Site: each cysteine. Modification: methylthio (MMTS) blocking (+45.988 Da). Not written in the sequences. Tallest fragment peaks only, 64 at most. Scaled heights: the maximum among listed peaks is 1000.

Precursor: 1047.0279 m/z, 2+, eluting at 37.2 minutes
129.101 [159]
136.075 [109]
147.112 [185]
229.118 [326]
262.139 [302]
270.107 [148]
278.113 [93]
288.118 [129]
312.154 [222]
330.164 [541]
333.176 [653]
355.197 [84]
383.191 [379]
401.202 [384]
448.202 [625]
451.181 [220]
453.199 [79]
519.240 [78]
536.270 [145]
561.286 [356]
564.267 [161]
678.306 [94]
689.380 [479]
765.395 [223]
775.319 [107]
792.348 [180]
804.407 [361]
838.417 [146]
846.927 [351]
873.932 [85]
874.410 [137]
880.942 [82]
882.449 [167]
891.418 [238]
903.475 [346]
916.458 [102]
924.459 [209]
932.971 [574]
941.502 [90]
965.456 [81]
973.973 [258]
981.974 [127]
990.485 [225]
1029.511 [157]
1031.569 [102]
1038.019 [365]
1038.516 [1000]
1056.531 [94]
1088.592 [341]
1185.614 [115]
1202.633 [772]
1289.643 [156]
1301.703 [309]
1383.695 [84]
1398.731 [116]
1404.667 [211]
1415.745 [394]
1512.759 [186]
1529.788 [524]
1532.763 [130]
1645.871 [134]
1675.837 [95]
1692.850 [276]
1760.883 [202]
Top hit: IDTAYNNVNGKVDKLDADK
Probability: 99%
Precursor mass error: -1.2 ppm
Explained intensity: 93%
Cleavages seen: 18 of 18
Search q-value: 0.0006
Measured neutral mass: 2092.041 Da
What each peak is:
1038.516	p-NH3++
1202.633	y11
333.176	y3
448.202	y4
932.971	y17++
330.164	b3
1529.788	y14
689.380	y6
1415.745	y13
401.202	b4
383.191	b4-H2O
1038.019	p-H2O++
804.407	y7
561.286	y5
846.927	y15++
903.475	y8
1088.592	y10
229.118	b2
1301.703	y12
262.139	y2
1692.850	y15
973.973	b18++
891.418	b8
990.485	y18++
765.395	y14++
312.154	b3-H2O
451.181	int(DTAY)
1404.667	b13
924.459	y17-NH3++
1760.883	b16
1512.759	y14-NH3
147.112	y1
792.348	b7
882.449	y16++
564.267	b5
129.101	y1-H2O
1289.643	b12
270.107	int(DTA-H2O)
838.417	y15-NH3++
536.270	a5
1532.763	b14
288.118	int(DTA)
981.974	y18-NH3++
1185.614	y11-NH3
136.075	imm(Y)
775.319	b7-NH3
916.458	b17++
1031.569	y9
1675.837	y15-NH3
678.306	b6
278.113	int(YN)
873.932	y16-NH3++
880.942	b16++
965.456	b18-NH3++

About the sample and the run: The peptides come from proteins digested with trypsin. Peptide fragmentation: HCD.